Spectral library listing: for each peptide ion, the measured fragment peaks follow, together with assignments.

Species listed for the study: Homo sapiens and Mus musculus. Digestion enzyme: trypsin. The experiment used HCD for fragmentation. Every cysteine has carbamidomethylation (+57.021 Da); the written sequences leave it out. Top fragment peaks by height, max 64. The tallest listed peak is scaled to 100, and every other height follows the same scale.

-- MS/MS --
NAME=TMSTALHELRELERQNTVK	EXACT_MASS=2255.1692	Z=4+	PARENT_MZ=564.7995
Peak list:
675.368; 100 (y17+++)
157.097; 84
120.081; 82
205.100; 73 (a2)
826.446; 36 (y13++)
110.071; 34 (imm H)
147.112; 24 (y1)
129.102; 23 (y1-H2O)
629.324; 23
852.422; 21
628.822; 21
918.507; 19 (y15++)
646.355; 19 (y16+++)
612.672; 18 (y15+++)
951.489; 18
669.696; 17
233.095; 17 (b2)
882.986; 16 (y14++)
130.086; 15 (y1-NH3)
482.232; 15
939.491; 14
544.776; 14
669.367; 11
242.113; 11
723.377; 10
721.884; 10
588.995; 10 (y14+++)
251.150; 10 (LH internal)
136.075; 10
685.845; 10
757.920; 9 (y12++)
660.333; 9
652.341; 9
719.047; 9 (y18+++)
223.155; 9 (LH-CO internal)
1088.541; 9
778.424; 8
171.076; 8 (ST-H2O internal)
693.396; 8 (y11++)
551.299; 8 (y13+++)
663.357; 8
889.962; 8
161.091; 8 (ST-CO internal)
319.174; 8
774.401; 7
925.499; 7
593.646; 7
173.056; 6
175.119; 6
880.962; 6
189.087; 6 (ST internal)
716.876; 6
575.792; 6
306.157; 6
145.060; 6
969.039; 5 (y16++)
640.350; 5
274.117; 5
320.125; 5 (b3)
677.333; 5
143.081; 5
116.070; 5
262.119; 5
818.425; 5
Match probability: 99%

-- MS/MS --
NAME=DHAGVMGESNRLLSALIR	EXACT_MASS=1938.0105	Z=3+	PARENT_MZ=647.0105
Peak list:
843.968; 100 (y16++)
808.450; 64 (y15++)
253.093; 61 (b2)
730.405; 24 (y13++)
324.131; 15 (b3)
225.097; 13 (a2)
641.009; 12 (precursor-H2O+++)
664.883; 11 (y12++)
779.939; 11 (y14++)
608.666; 11 (y17+++)
175.119; 8 (y1)
635.333; 7
236.066; 7
571.854; 6 (y10++)
110.071; 6 (imm H)
235.083; 6 (b2-H2O)
635.992; 5
618.370; 4
381.152; 4 (b4)
480.222; 4 (b5)
760.859; 3
120.080; 3
809.143; 3
147.113; 3
253.059; 3
785.524; 3 (y7)
452.225; 3 (a5)
835.456; 3 (y16-NH3++)
129.102; 3
306.120; 3 (b3-H2O)
634.996; 3
209.102; 3 (HA internal)
777.402; 2
294.116; 2
848.945; 2
780.929; 2
612.325; 2
208.074; 2
559.357; 2 (y5)
843.448; 2
625.659; 2
180.077; 2
321.432; 2
294.680; 2
1512.814; 2
790.923; 1
462.203; 1
136.075; 1
337.915; 1
376.773; 1
340.781; 1
Match probability: 99%